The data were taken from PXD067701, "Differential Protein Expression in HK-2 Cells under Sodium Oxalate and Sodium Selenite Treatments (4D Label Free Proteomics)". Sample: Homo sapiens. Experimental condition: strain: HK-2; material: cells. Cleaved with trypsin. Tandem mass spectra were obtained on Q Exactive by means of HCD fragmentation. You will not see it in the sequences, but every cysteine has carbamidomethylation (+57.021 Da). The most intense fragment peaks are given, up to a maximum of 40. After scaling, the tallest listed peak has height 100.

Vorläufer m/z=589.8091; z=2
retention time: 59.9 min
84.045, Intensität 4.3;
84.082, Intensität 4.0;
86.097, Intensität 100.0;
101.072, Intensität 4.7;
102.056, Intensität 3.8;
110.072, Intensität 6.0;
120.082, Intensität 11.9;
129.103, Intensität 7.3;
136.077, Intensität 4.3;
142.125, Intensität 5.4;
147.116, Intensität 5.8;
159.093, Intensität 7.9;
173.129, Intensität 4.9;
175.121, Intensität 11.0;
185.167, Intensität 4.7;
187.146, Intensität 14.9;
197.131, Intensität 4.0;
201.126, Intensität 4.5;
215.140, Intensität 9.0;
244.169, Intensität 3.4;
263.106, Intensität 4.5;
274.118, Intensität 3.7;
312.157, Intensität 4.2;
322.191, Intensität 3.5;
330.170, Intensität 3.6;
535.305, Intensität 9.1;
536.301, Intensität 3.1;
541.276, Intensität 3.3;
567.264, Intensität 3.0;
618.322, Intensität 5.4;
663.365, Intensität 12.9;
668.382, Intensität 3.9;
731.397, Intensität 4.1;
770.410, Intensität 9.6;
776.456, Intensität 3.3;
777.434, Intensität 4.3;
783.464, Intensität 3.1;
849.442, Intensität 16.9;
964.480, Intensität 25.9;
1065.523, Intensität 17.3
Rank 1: ITDWQNVFR 0.99
Elemental formula: C54H79N15O15; Theoretical neutral mass: 1177.5880 Da; Mass error: +13.3 ppm; Cleavages seen: 7 of 8; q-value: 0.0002; Taxon: Homo sapiens; Neutral mass: 1177.604 Da; Order not shown by the fragments: N6-V7
Matched peaks:
imm L/I 86.097
y7 964.480
y8 1065.523
y6 849.442
a2 187.146
y5 663.365
imm F 120.082
y1 175.121
y4 535.305
b2 215.140
imm W 159.093
imm Q 101.072
imm Q-NH3 84.045
b3-H2O 312.157
b2-H2O 197.131
b3 330.170
y2 322.191